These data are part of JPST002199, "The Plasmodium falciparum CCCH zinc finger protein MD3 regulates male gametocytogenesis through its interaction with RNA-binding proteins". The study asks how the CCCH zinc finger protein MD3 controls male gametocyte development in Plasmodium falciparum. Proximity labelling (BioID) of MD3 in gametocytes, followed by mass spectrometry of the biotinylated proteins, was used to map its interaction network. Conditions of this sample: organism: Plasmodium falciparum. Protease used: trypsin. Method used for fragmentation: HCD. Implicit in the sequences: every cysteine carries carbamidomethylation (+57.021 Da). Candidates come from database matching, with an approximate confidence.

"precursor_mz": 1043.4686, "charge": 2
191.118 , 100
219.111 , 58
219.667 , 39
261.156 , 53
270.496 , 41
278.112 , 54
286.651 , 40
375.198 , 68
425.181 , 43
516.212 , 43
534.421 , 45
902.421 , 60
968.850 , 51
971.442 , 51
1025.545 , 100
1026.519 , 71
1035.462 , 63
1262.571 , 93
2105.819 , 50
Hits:
1) AFYNNDVNIDNM(+15.99)GNINNK (strong)
Elemental formula: C87H132N26O32S
Calculated monoisotopic mass: 2084.9222 Da
Share of listed intensity explained: 43%
Bonds covered: 5 of 17
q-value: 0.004
Order taken from the database: A1-F2, Y3-V7, N8-I9, D10-I15, N17-K18
Assigned peaks:
* 191.118 = a2
* 219.111 = b2
* 261.156 = y2
* 375.198 = y3
* 425.181 = internal FYN
* 1035.462 = y9
* 1262.571 = y11